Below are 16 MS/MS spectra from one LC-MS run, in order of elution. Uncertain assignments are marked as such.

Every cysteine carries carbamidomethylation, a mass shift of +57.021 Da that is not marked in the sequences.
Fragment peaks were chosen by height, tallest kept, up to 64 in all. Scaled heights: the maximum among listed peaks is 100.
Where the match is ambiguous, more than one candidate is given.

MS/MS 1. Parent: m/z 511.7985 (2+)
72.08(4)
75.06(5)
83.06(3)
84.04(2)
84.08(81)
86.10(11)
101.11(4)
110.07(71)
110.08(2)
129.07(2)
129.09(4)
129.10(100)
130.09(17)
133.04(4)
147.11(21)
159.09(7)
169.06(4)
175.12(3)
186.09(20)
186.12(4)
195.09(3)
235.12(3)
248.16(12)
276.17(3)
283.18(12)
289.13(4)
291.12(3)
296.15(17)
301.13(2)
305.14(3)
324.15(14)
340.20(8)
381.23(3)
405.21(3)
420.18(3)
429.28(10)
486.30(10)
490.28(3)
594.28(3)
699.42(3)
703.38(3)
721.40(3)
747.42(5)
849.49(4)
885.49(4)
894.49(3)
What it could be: {"KFKELETK": 0.85}
Chemical formula: C47H79N11O14
Fragment ions: y1 +K at 147.11; y2 +T at 248.16; y4 +LE at 490.28; y6 +KE at 747.42; y7 +F at 894.49; b2 +KF at 276.17; y1-H2O at 129.10; y1-NH3 at 130.09; a1 at 101.11; imm E-H2O at 84.04; imm K-NH3 at 84.08; imm L/I at 86.10

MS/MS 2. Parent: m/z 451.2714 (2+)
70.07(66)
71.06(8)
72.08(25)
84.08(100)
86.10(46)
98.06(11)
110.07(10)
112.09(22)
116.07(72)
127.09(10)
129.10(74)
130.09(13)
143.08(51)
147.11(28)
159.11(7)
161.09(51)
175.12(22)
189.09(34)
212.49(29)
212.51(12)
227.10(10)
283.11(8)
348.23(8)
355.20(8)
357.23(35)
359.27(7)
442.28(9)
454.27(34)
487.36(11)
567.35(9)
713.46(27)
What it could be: {"STPEKVLK": 0.70}
Fragment ions: y1 +K at 147.11; y3 +VL at 359.27; y4 +K at 487.36; y6 +PE at 713.46; y6^2 at 357.23; b2 +ST at 189.09; y1-H2O at 129.10; y1-NH3 at 130.09; y6-H2O^2 at 348.23; a2 at 161.09; int. PE at 227.10; int. PEK at 355.20; int. PEKV at 454.27; int. PEKVL at 567.35; imm P at 70.07; imm V at 72.08; imm K-NH3 at 84.08; imm L/I at 86.10

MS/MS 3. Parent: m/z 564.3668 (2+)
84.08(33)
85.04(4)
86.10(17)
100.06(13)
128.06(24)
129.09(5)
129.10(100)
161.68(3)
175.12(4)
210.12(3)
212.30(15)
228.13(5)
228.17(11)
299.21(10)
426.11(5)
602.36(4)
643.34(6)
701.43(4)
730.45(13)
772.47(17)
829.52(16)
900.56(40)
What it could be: {"VKAVNTIVRK": 0.85}
Chemical formula: C50H94N16O13
Fragment ions: y6 at 730.45; y7 +V at 829.52; y8 +A at 900.56; b2 +VK at 228.17; b3 +A at 299.21; y1-H2O at 129.10; imm K-NH3 at 84.08; imm L/I at 86.10

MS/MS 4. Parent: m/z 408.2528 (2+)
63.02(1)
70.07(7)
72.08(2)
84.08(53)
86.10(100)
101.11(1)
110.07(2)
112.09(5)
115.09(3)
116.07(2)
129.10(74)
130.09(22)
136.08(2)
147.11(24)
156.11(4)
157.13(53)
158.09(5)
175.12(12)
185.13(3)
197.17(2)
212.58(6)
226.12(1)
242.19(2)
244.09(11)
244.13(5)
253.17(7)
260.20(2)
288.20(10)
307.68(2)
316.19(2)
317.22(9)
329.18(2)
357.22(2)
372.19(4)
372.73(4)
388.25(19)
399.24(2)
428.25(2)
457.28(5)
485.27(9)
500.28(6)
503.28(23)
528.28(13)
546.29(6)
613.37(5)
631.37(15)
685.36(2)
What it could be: {"ALKDAGLK": 0.99}
Chemical formula: C36H66N10O11
Fragment ions: y1 +K at 147.11; y2 +L at 260.20; y3 +G at 317.22; y4 +A at 388.25; y5 +D at 503.28; y6 +K at 631.37; y6^2 at 316.19; y7^2 +L at 372.73; b2 +AL at 185.13; b4 +KD at 428.25; y1-H2O at 129.10; y1-NH3 at 130.09; y2-H2O at 242.19; y5-H2O at 485.27; y6-H2O at 613.37; y6-NH3^2 at 307.68; a2 at 157.13; int. DAG at 244.09; int. KD at 244.13; int. KDAG at 372.19; imm K-NH3 at 84.08; imm L/I at 86.10; imm K at 101.11

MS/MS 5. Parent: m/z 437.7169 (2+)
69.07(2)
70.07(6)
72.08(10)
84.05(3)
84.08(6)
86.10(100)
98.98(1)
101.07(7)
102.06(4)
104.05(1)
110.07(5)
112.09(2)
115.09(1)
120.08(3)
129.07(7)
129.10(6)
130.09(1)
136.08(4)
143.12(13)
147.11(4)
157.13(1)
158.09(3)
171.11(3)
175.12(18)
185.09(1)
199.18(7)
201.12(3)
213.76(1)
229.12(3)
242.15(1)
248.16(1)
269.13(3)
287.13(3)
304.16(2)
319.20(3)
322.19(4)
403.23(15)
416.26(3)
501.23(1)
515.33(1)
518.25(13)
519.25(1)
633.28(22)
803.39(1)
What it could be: {"AVADDEVR": 0.90}
Chemical formula: C35H59N11O15
From protein: Enoyl-CoA hydratase (HYPDE_30808, N0BBC1)
Fragment ions: y1 +R at 175.12; y3 +EV at 403.23; y4 +D at 518.25; y5 +D at 633.28; y7 +VA at 803.39; b2 +AV at 171.11; b3 +A at 242.15; y1-NH3 at 158.09; y4-NH3 at 501.23; a2 at 143.12; imm V at 72.08; imm E-H2O at 84.05; imm E at 102.06; imm R-NH3 at 112.09

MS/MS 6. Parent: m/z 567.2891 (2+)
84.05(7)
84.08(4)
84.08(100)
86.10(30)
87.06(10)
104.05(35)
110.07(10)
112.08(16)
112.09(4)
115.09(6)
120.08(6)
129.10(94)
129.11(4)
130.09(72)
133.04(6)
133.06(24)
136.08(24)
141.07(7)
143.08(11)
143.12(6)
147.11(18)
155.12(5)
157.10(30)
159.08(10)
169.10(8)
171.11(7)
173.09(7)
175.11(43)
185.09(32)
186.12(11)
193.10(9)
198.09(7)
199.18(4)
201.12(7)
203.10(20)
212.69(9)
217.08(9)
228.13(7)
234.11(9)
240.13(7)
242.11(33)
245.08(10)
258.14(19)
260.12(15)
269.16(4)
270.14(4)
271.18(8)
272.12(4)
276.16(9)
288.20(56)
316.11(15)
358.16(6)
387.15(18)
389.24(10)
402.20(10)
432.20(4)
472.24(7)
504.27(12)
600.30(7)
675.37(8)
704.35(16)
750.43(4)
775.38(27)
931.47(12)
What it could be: unassigned

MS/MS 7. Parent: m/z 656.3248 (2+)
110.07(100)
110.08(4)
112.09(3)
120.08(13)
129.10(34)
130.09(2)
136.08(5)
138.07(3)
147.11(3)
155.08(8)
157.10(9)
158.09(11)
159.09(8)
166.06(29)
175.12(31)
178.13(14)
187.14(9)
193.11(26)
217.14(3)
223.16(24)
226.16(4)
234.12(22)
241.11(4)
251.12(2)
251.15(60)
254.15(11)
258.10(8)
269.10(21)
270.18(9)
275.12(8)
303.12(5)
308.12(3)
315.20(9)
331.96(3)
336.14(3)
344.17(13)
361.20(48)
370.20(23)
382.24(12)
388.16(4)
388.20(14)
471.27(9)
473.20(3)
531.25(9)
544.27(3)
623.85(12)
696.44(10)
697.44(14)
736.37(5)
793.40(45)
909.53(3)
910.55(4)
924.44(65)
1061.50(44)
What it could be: unassigned

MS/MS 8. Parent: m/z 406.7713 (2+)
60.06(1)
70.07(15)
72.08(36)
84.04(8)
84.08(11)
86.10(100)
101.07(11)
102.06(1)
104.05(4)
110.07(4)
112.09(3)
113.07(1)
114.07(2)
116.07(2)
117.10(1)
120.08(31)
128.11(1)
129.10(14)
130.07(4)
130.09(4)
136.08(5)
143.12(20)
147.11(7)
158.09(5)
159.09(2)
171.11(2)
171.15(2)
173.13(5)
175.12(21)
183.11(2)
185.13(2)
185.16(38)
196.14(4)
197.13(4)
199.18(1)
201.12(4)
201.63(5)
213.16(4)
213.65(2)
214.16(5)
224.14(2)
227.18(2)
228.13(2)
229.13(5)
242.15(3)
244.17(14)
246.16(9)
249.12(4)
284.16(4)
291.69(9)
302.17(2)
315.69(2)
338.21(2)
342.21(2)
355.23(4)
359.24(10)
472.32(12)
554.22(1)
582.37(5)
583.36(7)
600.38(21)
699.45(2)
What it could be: {"LVQLLAR": 0.95}
Chemical formula: C37H69N11O9
From protein: Recombination protein RecR (recR, A0A1I7MVL0)
Fragment ions: y1 +R at 175.12; y2 +A at 246.16; y3 +L at 359.24; y4 +L at 472.32; y5 +Q at 600.38; y6 +V at 699.45; b2 +LV at 213.16; y1-NH3 at 158.09; y2-NH3 at 229.13; y3-NH3 at 342.21; y5-NH3 at 583.36; a2 at 185.16; int. LA at 185.13; int. LL-CO at 199.18; int. QL-CO at 214.16; int. LL at 227.18; int. VQ at 228.13; int. QL at 242.15; int. QLL at 355.23; imm V at 72.08; imm Q-NH3 at 84.04; imm L/I at 86.10; imm Q at 101.07; imm R-NH3 at 112.09

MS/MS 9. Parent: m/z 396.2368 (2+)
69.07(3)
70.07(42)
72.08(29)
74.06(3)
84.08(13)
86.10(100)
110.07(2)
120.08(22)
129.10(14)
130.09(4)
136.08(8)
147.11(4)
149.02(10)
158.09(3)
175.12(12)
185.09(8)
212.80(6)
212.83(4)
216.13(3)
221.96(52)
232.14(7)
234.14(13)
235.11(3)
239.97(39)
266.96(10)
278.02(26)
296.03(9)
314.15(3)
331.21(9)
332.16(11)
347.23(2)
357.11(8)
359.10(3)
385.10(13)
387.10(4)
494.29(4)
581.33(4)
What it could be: {"IPSFLSK": 0.85}
Chemical formula: C38H62N8O10
From protein: MOSC domain-containing protein (SAMN04488557_3648, A0A1I7NU77)
Fragment ions: y1 +K at 147.11; y2 +S at 234.14; y3 +L at 347.23; y4 +F at 494.29; y5 +S at 581.33; y1-H2O at 129.10; y1-NH3 at 130.09; y2-H2O at 216.13; int. PSF-H2O at 314.15; int. PSF at 332.16; imm P at 70.07; imm K-NH3 at 84.08; imm L/I at 86.10; imm F at 120.08

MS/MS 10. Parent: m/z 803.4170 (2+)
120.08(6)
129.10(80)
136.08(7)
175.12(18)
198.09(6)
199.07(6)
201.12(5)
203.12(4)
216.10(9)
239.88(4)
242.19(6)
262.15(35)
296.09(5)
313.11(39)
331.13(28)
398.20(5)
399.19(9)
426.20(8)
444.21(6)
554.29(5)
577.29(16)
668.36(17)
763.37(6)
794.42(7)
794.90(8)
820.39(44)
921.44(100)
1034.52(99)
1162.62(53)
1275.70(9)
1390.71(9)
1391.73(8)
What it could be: no confident match

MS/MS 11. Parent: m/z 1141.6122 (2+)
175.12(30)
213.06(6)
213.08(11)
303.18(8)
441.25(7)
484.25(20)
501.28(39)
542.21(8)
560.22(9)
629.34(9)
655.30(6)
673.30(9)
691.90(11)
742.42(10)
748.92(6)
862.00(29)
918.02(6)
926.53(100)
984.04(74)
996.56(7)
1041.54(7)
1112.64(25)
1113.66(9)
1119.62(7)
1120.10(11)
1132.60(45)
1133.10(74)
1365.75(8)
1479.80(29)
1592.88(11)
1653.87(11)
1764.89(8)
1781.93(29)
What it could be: none found

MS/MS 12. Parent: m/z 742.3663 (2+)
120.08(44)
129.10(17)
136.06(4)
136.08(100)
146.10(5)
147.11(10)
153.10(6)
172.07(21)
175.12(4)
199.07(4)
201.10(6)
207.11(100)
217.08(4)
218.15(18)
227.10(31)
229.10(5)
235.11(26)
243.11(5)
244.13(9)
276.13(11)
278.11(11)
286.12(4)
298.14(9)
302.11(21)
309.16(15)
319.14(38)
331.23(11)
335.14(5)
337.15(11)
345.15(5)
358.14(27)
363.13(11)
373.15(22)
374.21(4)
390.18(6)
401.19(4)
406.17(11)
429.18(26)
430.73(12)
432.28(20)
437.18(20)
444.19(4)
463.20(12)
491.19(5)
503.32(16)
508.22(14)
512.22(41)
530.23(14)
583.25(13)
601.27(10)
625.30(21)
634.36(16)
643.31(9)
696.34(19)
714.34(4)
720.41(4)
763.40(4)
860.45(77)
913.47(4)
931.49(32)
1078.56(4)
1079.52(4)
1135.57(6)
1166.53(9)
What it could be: {"AYNGFAPEMATIAK": 0.90, "AYGNFAPEMATIAK": 0.10}
Chemical formula: C67H102N16O20S
From protein: Oligoendopeptidase F (SAMN04488557_0610, A0A1I7MWQ5)
Fragment ions (top candidate): y1 +K at 147.11; y2 +A at 218.15; y3 +I at 331.23; y4 +T at 432.28; y5 +A at 503.32; y6 +M at 634.36; y7 +E at 763.40; y8 +P at 860.45; y8^2 at 430.73; y9 +A at 931.49; y10 +F at 1078.56; y11 +G at 1135.57; b2 +AY at 235.11; b4 +NG at 406.17; y1-H2O at 129.10; y9-H2O at 913.47; a2 at 207.11; int. NG at 172.07; int. PE at 227.10; int. GFA at 276.13; int. YN at 278.11; int. APE at 298.14; int. NGF at 319.14; int. YNG at 335.14; int. PEM at 358.14; int. NGFA at 390.18; int. APEM at 429.18; int. PEMAT at 530.23; int. PEMATI at 643.31; imm F at 120.08; imm Y at 136.08

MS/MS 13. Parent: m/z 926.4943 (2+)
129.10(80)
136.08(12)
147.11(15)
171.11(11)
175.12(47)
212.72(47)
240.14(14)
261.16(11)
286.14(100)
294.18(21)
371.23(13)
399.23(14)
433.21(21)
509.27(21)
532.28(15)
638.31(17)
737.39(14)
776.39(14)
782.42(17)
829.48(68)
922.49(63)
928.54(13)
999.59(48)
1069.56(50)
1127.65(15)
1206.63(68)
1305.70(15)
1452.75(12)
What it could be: unknown

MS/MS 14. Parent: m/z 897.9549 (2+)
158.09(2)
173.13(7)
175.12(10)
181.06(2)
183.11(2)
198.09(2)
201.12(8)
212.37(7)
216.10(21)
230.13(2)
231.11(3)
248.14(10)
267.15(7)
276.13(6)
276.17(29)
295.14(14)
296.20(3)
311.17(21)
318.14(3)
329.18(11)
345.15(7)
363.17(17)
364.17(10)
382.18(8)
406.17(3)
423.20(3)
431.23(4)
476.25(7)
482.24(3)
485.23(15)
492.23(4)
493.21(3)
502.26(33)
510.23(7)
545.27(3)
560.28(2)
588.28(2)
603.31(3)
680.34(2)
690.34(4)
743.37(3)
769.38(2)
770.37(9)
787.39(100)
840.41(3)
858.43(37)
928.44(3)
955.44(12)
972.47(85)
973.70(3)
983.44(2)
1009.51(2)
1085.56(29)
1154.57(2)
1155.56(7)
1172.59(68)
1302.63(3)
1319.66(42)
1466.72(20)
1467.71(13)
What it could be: unknown

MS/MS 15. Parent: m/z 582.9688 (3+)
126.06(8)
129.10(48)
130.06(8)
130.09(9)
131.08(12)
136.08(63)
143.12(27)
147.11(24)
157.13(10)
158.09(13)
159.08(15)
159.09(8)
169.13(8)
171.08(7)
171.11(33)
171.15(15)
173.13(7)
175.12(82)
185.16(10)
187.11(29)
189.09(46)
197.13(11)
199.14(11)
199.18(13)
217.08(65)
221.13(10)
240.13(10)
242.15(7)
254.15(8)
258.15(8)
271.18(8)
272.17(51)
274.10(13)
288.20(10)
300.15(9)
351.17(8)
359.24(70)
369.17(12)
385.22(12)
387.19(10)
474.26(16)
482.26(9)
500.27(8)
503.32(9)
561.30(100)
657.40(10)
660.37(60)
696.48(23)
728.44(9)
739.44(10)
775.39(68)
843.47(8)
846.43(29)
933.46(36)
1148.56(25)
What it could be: none found

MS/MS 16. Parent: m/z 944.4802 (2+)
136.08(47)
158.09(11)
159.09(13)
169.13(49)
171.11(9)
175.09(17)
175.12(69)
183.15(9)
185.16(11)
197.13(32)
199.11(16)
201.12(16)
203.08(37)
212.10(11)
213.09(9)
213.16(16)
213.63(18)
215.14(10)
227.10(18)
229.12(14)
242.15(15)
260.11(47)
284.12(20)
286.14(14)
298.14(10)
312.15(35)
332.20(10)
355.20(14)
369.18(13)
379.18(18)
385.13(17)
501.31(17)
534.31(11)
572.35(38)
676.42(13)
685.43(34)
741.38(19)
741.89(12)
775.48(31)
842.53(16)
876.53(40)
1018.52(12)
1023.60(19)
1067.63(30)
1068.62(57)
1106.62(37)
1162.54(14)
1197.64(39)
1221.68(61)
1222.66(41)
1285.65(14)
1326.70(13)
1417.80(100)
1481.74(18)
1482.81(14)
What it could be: {"AMGFPVDM(+15.99)FTVLFAVAR": 0.98}
Chemical formula: C88H134N20O22S2
From protein: Citrate synthase (SAMN04488557_2030, A0A1I7NFV2)
Fragment ions: y1 +R at 175.12; y6 at 676.42; y7 +V at 775.48; y8 +T at 876.53; y9 +F at 1023.60; y11 +DM(+15.99) at 1285.65; b2 +AM at 203.08; b3 +G at 260.11; y1-NH3 at 158.09; a2 at 175.09; int. AVA at 242.15; int. PVD at 312.15

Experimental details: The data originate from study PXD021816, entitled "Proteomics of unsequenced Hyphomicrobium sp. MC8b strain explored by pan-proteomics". Species of origin: Hyphomicrobium sp. MC8b. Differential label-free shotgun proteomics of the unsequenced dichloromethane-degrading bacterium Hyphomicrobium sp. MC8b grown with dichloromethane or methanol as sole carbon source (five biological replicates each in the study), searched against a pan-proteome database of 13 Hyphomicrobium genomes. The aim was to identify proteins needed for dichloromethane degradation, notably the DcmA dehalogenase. Sample details: strain: MC8b; material: cells; medium: mineral minimal medium; time: exponential phase; genome: PRJEB40967. Protease: trypsin. Spectrometer: Q Exactive HF.